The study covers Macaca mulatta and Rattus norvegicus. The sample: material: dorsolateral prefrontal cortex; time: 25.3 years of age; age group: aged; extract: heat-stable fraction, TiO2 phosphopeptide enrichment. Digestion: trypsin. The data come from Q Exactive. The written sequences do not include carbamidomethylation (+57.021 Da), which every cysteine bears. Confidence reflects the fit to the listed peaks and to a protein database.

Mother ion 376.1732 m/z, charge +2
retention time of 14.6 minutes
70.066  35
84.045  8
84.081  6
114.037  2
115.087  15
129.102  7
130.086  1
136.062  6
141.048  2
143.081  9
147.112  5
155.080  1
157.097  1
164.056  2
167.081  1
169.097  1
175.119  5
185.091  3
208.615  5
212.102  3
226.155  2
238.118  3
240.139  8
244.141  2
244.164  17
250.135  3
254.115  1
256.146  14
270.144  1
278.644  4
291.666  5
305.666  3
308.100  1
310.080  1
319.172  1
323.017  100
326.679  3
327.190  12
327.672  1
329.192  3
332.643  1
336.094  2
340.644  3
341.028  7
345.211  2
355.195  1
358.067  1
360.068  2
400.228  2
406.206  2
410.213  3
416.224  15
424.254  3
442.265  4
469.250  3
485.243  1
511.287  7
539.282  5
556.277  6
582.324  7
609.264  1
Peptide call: AAS(ph)PTPK
Assignment confidence: 0.99
Other contenders: none found
Molecular formula: C29H51N8O13P
Calculated mass: 750.3313 Da
Precursor mass error: +0.7 ppm
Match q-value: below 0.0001
Protein: Zinc finger piccolo-type domain-containing protein (EGK_11633, G7MIM0)
Protein positions: 63-69
Measured neutral mass: 750.332 Da
Annotation: 70.07 (Imm-P); 84.08 (Imm-K-NH3); 115.09 (a2); 129.10 (y1-H2O); 130.09 (y1-NH3); 143.08 (b2); 147.11 (y1); 212.10 (b3-H3PO4); 226.16 (y2-H2O); 244.16 (y2); 256.15 (y5-H3PO4 2+); 291.67 (y6-H3PO4 2+); 310.08 (b3); 336.09 (AS(ph)P internal); 345.21 (y3); 424.25 (y4-H2O); 442.27 (y4); 511.29 (y5-H3PO4); 582.32 (y6-H3PO4); 609.26 (y5)